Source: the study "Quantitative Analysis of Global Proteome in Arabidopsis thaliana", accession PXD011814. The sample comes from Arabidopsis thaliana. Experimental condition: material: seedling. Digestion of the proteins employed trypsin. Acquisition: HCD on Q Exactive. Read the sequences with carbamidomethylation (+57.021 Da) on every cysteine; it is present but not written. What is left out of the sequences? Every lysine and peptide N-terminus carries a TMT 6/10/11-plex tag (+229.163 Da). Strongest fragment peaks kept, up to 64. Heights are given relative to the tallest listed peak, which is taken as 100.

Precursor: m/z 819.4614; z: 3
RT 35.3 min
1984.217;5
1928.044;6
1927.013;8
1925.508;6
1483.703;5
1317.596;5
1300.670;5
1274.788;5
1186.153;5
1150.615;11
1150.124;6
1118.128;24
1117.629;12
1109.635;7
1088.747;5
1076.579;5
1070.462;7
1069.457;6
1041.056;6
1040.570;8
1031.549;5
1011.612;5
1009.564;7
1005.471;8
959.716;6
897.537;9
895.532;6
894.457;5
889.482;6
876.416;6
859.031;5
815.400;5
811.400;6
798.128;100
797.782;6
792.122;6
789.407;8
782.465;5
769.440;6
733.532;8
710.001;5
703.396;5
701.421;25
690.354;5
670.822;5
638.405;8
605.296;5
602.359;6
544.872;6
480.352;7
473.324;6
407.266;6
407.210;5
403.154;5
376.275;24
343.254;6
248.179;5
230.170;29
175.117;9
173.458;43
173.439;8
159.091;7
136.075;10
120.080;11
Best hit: M(+15.99)AEYAEELWELLKK, high
Modifications: oxidation on M1
Elemental formula: C105[13C]12H185N20[15N]3O31S
Theoretical neutral mass: 2455.3641 Da
Bonds covered: 8 of 13
Precursor neutral mass: 2455.362 Da
Stretches of unproven order: A2-Y4, L8-W9
Peak labels:
mz,ion
376.275,y_1 +K
733.532,y_2 +K
959.716,y_4 +LL
480.352,y_4++
1088.747,y_5 +E
544.872,y_5++
859.031,y_10++
1040.570,y_13++ +AEY
811.400,b_5
1069.457,b_7 +EE
1041.056,b_13++
1005.471,b_7-CH4SO
798.128,prec-CH4SO+++
136.075,Y immonium
159.091,W immonium
230.170,tag ion
1070.462,b_7 isotope